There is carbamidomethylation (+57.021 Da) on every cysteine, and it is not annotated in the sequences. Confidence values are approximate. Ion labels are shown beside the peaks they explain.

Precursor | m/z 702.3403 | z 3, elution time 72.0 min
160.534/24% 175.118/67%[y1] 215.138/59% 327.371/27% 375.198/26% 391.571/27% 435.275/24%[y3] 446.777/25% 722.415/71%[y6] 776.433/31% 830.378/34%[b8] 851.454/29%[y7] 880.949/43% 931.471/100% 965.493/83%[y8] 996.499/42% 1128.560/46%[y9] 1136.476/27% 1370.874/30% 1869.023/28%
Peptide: DAKTGEDLFYNESTVFIR
Match confidence: 0.90
Modifications: none
Formula: C94H141N23O32
Theoretical neutral mass: 2104.0113 Da
Matched intensity: 42%
Backbone bonds with an ion: 7 of 17
Source protein: Peroxisomal hydratase-dehydrogenase-epimerase (ASPBRDRAFT_36029, A0A1L9UYQ0)
Stretches of unproven order: D1-L8, S13-V15, F16-I17

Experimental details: Organism(s): Aspergillus brasiliensis CBS 101740. Sample details: strain: CBS 101740; material: conidia; treatment: untreated control; dose: 0 J/cm2. Proteins were subjected to digestion with trypsin. The mass spectrometer was Q Exactive HF.